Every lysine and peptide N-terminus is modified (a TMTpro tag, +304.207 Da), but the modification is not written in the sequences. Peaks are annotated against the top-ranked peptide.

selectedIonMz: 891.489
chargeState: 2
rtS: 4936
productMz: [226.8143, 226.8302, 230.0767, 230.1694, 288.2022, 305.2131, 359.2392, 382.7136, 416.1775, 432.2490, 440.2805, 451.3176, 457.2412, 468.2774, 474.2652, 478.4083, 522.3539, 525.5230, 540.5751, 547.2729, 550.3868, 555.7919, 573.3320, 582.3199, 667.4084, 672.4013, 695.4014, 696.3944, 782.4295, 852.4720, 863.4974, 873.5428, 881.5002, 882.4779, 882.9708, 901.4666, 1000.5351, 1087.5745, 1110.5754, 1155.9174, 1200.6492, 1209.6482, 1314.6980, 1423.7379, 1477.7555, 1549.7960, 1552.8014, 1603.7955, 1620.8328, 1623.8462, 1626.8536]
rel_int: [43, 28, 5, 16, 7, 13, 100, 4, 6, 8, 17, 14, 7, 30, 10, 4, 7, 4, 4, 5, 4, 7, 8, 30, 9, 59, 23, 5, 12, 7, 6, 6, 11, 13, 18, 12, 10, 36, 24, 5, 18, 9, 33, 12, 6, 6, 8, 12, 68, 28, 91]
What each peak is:
| m/z | ion |
|---|---|
| 288.2022 | y2+ +IR |
| 359.2392 | y3+ +A |
| 474.2652 | y4+ +D |
| 573.3320 | y5+ +V |
| 672.4013 | y6+ +V |
| 901.4666 | y8+ +ND |
| 1000.5351 | y9+ +V |
| 1087.5745 | y10+ +S |
| 1200.6492 | y11+ +I |
| 1314.6980 | y12+ +N |
| 468.2774 | b1+ +Y |
| 582.3199 | b2+ +N |
| 695.4014 | b3+ +I |
| 782.4295 | b4+ +S |
| 881.5002 | b5+ +V |
| 1110.5754 | b7+ +ND |
| 1209.6482 | b8+ +V |
| 1423.7379 | b10+ +VD |
| 457.2412 | y4-NH3+ |
| 863.4974 | b5-H2O+ |
| 1477.7555 | b11-NH3+ |
| 440.2805 | a1+ |
| 667.4084 | a3+ |
| 882.4779 | precursor-H2O++ |
| 882.9708 | precursor-NH3++ |
| 230.0767 | internal ND |
| 416.1775 | internal SVND |
| 305.2131 | tag ion |
Proposed sequence: YNISVNDVVDAIR, probability 0.99
Modified residues: only the fixed ones | Elemental formula: C72[13C]7H129N19[15N]2O25 | Share of listed intensity explained: 58% | Backbone bonds with an ion: 10 of 12 | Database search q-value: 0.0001 | Organism: Bdellovibrio bacteriovorus | Order not shown by the fragments: N6-D7, I12-R13

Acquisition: Source species: Bdellovibrio bacteriovorus HD100. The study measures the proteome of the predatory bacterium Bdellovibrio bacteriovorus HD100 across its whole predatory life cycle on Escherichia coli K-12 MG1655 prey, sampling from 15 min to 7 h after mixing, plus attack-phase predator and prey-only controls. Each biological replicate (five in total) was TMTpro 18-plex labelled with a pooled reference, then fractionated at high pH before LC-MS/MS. Experimental condition: strain: HD100 and K-12 MG1655; material: cell pellet; genotype: wild type; medium: Ca/HEPES buffer. The proteins underwent trypsin digestion. Acquisition was done on Orbitrap Fusion Lumos.